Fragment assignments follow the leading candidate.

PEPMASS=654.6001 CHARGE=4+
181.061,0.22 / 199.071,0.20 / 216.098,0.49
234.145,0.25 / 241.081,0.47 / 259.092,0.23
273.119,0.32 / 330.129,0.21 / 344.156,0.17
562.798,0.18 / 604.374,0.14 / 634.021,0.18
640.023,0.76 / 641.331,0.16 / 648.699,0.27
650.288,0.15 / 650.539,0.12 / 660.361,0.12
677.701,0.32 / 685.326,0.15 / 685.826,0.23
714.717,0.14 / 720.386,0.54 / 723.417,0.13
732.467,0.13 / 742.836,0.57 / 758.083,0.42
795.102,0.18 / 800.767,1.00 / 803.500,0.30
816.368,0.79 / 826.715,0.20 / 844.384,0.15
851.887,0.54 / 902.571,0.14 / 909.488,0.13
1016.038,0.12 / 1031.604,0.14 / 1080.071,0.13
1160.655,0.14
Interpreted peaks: y2 = 234.145, y5 = 604.374, y6 = 732.467, y7 = 803.500, y8 = 902.571, y9 = 1031.604, y10 = 1160.655, y17^2 = 909.488, y19^2 = 1016.038, y19^3 = 677.701, y20^2 = 1080.071, y20^3 = 720.386, y21^3 = 758.083, y23^3 = 800.767, b2 = 216.098, b3 = 273.119, b4 = 344.156, b2-17 = 199.071, internal EE-18 = 241.081, internal EE = 259.092, internal AEE = 330.129
Ranking:
  SQGAIQGRPPYAASAEEVAKELKSK | 0.99
Mods: none | Chemical formula: C113H187N33O38 | Mass error: -0.1 ppm | Matched intensity: 53% | Cleavages seen: 13 of 24 | Source protein: Constitutive coactivator of PPAR-gamma-like protein 1 (FAM120A, Q6A0A9) | Protein's organism: Mus musculus | Observed mass: 2614.371 Da

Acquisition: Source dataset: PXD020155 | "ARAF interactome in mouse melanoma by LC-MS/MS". Origin (species): Mus musculus. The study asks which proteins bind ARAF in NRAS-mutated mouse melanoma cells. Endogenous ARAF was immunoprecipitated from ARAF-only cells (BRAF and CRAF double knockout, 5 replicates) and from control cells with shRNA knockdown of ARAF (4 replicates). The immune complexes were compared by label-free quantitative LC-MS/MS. The sample: strain: NRAS-mutated mouse melanoma cells; material: cultured melanoma cells; medium: HAM F-12 with 10% fetal bovine serum; extract: anti-ARAF immunoprecipitation, on-bead tryptic digest. Proteins were digested with trypsin. Fragmentation by HCD; spectra measured on Q Exactive HF-X.